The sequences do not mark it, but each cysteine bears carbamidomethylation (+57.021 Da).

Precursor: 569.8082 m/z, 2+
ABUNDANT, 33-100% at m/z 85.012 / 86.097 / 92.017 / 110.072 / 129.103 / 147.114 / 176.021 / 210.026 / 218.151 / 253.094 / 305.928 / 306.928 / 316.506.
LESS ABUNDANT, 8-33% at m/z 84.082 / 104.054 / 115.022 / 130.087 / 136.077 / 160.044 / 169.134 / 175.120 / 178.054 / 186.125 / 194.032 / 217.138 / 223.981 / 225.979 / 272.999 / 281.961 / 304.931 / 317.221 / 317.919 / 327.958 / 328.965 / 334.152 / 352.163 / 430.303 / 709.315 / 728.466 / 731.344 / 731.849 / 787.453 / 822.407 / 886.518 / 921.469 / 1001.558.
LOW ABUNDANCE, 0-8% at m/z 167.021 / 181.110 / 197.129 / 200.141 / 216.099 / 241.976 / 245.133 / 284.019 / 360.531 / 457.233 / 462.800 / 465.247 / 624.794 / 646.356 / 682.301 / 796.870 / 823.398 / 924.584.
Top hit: HDVIEDLVAK (0.99)
Modified residues: none; Monoisotopic mass: 1137.6030 Da; Matched intensity: 44%; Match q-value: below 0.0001; Neutral mass: 1137.602 Da
Interpreted peaks: 86.097 [imm(L/I)], 110.072 [imm(H)], 253.094 [b2], 147.114 [y1], 218.151 [y2], 129.103 [y1-H2O], 709.315 [b6], 822.407 [b7], 84.082 [imm(K-NH3)], 130.087 [y1-NH3], 1001.558 [y9], 787.453 [y7], 886.518 [y8], 352.163 [b3], 430.303 [y4], 334.152 [b3-H2O], 317.221 [y3], 921.469 [b8], 200.141 [y2-H2O], 465.247 [b4], 457.233 [internal-DVIE]

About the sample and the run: The proteins were cleaved with trypsin. Measurements were performed with Q Exactive as the instrument.